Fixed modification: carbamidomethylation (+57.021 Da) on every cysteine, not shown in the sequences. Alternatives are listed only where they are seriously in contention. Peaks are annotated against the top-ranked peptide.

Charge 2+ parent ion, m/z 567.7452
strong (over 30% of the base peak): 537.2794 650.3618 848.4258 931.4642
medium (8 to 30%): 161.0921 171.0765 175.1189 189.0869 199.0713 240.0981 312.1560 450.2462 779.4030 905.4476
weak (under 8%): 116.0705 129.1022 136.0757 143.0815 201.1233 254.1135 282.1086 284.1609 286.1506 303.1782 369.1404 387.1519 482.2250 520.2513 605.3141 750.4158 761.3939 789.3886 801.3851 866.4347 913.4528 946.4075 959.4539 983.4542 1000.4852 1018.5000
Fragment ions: y_1+ +R at 175.12 | y_2+ +Q at 303.18 | y_3+ +F at 450.25 | y_4+ +S at 537.28 | y_5+ +I at 650.36 | y_6+ +E at 779.40 | y_7+ +S[Phospho] at 946.41 | b_2+ +ST at 189.09 | y_2-NH3+ at 286.15 | y_4-NH3+ at 520.25 | y_6-H2O+ at 761.39 | y_7-H3PO4+ at 848.43 | b_2-H2O+ at 171.08 | b_4-H3PO4+ at 387.15 | a_2+ at 161.09 | internal IS at 201.12
Sequences that fit: {"STS[Phospho]EISFQR": "high, 95%"}
Precursor mass error: +0.4 ppm
Matched intensity: 68%
Backbone bonds with an ion: 7 of 8
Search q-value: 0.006

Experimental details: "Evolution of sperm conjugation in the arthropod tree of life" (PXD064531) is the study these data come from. Experimental condition: organism: Cuerna striata; material: spermatostyles (pooled from several males); extract: SDS-PAGE gel slice, in-gel tryptic digest; fraction: gel slice 3. Peptides were produced with trypsin as the protease. The measurements were made on Orbitrap Fusion Lumos.